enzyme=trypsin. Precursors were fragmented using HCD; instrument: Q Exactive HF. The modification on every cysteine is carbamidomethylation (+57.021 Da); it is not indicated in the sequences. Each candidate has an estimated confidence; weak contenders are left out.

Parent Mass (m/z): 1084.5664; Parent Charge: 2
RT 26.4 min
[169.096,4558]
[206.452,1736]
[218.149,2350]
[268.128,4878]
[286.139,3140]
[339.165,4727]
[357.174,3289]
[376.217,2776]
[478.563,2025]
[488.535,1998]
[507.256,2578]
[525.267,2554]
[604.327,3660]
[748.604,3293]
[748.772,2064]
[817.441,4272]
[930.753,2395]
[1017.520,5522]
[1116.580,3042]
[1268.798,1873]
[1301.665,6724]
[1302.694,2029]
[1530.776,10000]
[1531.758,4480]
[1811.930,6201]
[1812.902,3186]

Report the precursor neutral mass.
2167.118 Da, obtained as 2 × (m/z − 1.00728).

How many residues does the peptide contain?
23 amino acid residues.

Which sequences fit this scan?
PTSAPAITQGQVAEGGVLDASAK
Confidence in the match: 0.99
Other possibilities: -

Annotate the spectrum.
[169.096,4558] AP internal
[206.452,1736] n/a
[218.149,2350] y2+
[268.128,4878] b3-H2O+
[286.139,3140] b3+
[339.165,4727] b4-H2O+
[357.174,3289] b4+
[376.217,2776] y4+
[478.563,2025] n/a
[488.535,1998] n/a
[507.256,2578] b6-H2O+
[525.267,2554] b6+
[604.327,3660] y6+
[748.604,3293] n/a
[748.772,2064] n/a
[817.441,4272] y9+
[930.753,2395] n/a
[1017.520,5522] y11+
[1116.580,3042] y12+
[1268.798,1873] n/a
[1301.665,6724] y14+
[1302.694,2029] n/a
[1530.776,10000] y16+
[1531.758,4480] n/a
[1811.930,6201] y19+
[1812.902,3186] n/a